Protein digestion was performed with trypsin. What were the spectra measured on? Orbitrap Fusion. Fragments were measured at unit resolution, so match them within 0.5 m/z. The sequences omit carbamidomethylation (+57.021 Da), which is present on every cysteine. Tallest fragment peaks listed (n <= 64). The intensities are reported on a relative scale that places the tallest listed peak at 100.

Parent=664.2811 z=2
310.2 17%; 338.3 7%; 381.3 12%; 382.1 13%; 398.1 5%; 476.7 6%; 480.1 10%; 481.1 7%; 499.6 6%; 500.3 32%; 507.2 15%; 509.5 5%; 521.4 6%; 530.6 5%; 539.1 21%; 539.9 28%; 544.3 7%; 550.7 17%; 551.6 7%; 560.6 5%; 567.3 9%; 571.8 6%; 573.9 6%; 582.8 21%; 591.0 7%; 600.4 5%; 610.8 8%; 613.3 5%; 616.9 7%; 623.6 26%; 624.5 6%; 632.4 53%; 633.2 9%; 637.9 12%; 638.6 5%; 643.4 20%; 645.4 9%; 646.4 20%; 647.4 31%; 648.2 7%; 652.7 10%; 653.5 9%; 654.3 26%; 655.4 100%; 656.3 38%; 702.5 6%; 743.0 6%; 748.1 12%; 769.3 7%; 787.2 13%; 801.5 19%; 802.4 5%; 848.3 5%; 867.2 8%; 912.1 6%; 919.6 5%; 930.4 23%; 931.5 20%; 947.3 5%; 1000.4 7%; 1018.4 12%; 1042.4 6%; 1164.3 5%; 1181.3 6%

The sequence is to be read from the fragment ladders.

The neutral mass of the precursor (m/z 664.2811, 2+) is 1326.548 Da.

y series, reading in from the C-terminus, initial value water plus a proton (19.018):
y2 310.2: +291.2 = possibly C(+57.02) + M, or K/Q + Y (order not shown)
y3 381.3: +71.1 = A
y4 480.1: +98.8 = V
y5 567.3: +87.2 = S
y6 654.3: +87.0 = S
y7 801.5: +147.2 = maybe F, or M(+15.99)
y8 930.4: +128.9 = E
What remains between the final y ion and the whole peptide (MH+)? 397.2 = a stretch that the mass alone does not identify

b series (read from the N-terminus; start 1.007, a proton):
b 398.1: +397.1 = a stretch that the mass alone does not identify
b 848.3: +450.2 = a stretch that the mass alone does not identify
b 947.3: +99.0 = V
b 1018.4: +71.1 = A
b 1181.3: +162.9 = Y
From the end of the b ladder to the whole peptide (MH+, less water): 128.2 = K/Q

Combined: <397.1>E<147.2>SSVAY(K/Q). These steps give only the mass of each gap.

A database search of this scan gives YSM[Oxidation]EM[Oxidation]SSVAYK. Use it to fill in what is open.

Gap 397.1 -> YSM[Oxidation] (397.131)
Gap 147.2 -> M[Oxidation] (147.035)
Peptide mass: 1326.547 Da (calculated).

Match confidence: confident, 99%
Fragment assignments: y2 310.2; y3 381.3; b3 398.1; y4 480.1; y5 567.3; y10++ 582.8; y6 654.3; prec-H2O++ 655.4; y7 801.5; y7 isotope 802.4; b7 848.3; y8 930.4; b8 947.3; b9-H2O 1000.4; b9 1018.4; b10 1181.3